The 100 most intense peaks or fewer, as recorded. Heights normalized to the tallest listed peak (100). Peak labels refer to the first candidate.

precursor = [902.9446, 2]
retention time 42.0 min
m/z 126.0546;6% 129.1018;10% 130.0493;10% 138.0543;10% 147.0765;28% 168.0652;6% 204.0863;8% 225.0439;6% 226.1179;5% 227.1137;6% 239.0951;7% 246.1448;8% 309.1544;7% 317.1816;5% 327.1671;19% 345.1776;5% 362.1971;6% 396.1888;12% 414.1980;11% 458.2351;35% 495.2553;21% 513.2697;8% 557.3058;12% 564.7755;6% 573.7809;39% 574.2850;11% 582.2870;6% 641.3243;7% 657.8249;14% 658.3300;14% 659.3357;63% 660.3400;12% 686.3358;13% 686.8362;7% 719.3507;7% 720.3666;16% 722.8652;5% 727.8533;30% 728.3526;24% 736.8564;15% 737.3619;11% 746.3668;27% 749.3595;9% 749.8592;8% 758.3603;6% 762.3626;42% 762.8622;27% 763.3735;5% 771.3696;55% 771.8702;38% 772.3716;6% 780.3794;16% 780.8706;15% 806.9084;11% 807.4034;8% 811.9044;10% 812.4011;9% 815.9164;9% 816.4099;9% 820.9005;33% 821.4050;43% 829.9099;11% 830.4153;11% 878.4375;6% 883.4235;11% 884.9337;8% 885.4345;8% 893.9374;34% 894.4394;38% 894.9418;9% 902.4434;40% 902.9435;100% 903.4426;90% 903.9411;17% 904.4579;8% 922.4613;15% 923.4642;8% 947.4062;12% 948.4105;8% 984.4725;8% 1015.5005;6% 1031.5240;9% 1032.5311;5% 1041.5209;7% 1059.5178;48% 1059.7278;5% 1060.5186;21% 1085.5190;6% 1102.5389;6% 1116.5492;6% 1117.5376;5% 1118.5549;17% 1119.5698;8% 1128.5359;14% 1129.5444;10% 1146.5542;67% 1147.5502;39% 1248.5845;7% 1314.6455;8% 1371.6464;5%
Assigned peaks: 902.9435 parent++, 903.4426 parent++ isotope, 1146.5542 b10, 659.3357 y7, 771.3696 b15-H2O++, 1059.5178 b9, 821.4050 b16-H2O++ isotope, 573.7809 b10++, 1147.5502 b10 isotope, 771.8702 b15-H2O++ isotope, 894.4394 parent-H2O++ isotope, 458.2351 b4, 893.9374 parent-H2O++, 820.9005 b16-H2O++, 727.8533 b14-H2O++, 147.0765 y1, 746.3668 y8, 728.3526 b14-H2O++ isotope, 1060.5186 b9 isotope, 327.1671 internal-PAGT, 903.9411 parent++ 2nd isotope, 1118.5549 a10, 780.3794 b15++, 720.3666 b6, 922.4613 b8, 736.8564 b14++, 657.8249 b12++, 1128.5359 b10-H2O, 658.3300 b12++ isotope, 686.3358 b13++, 557.3058 b5, 660.3400 y7 isotope, 574.2850 b10++ isotope, 830.4153 b16++ isotope, 414.1980 internal-PAGTS, 829.9099 b16++, 883.4235 y9, 737.3619 b14++ isotope, 130.0493 y1-NH3, 1129.5444 b10-H2O isotope, 1031.5240 a9, 894.9418 parent-H2O++ 2nd isotope, 923.4642 b8 isotope, 513.2697 internal-PAGTSV, 246.1448 y2, 1314.6455 b12, 984.4725 y10, 686.8362 b13++ isotope, 641.3243 y7-H2O, 1248.5845 y12, 564.7755 b10-H2O++, 772.3716 b15-H2O++ 2nd isotope, 1085.5190 y11, 227.1137 b2-NH3, 345.1776 internal-GTSV, 1032.5311 a9 isotope, 226.1179 internal-PAG
Leading candidate: SRVDVYTTHSPAGTSVQ
ID confidence: near certain, 99%
Runners-up: none close
Mods: none
Precursor error: -0.3 ppm
Intensity explained: 74%
Bond coverage: 12 of 16
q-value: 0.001
Species: Homo sapiens
Residues whose order the peaks leave open: S1-D4, P11-A12

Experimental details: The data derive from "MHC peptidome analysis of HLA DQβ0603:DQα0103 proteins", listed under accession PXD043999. The sample under study is from Homo sapiens. The sample: material: EBV-transformed B cell line, HLA-DQ peptidome. Protease: none. Instrument: Q Exactive; fragmentation: HCD.